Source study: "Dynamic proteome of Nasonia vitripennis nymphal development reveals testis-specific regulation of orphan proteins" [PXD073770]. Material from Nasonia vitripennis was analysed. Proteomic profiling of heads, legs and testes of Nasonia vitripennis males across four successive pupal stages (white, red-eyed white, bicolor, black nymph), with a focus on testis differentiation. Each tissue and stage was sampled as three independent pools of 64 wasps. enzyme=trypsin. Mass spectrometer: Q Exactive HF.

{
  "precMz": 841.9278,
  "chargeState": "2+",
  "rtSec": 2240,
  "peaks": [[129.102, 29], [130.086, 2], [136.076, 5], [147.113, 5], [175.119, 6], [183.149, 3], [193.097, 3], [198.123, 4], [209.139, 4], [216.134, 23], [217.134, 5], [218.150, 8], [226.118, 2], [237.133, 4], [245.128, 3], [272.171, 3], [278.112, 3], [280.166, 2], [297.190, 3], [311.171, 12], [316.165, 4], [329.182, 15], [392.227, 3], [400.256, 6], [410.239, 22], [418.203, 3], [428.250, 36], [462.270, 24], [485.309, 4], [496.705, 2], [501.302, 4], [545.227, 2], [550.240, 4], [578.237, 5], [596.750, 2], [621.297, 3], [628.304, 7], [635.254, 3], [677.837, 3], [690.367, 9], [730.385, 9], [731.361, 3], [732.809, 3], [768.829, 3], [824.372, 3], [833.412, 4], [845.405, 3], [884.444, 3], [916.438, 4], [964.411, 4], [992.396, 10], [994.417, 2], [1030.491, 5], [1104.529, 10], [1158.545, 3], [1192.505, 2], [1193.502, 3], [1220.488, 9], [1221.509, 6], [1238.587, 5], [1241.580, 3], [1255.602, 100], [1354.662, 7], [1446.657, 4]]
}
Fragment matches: 175.119 y(1), 198.123 PQ-CO internal, 216.134 SK internal, 226.118 PQ internal, 311.171 b(3)-H2O, 329.182 b(3), 400.256 a(4), 410.239 b(4)-H2O, 418.203 y(3), 428.250 b(4), 628.304 y(11)²⁺, 677.837 y(12)²⁺, 730.385 y(6), 833.412 parent-NH3²⁺, 845.405 y(7), 916.438 y(8), 1030.491 y(9), 1158.545 y(10), 1238.587 y(11)-NH3, 1255.602 y(11), 1354.662 y(12)
Call: [Acetyl]-ASKVPQNADNVVNER
Assignment confidence: 0.99
Other possibilities: nothing close
Matched intensity: 56%
Bonds covered: 9 of 14
Observed mass: 1681.841 Da
Order not fixed by the main ion series: A1-K3, N10-V12, N13-E14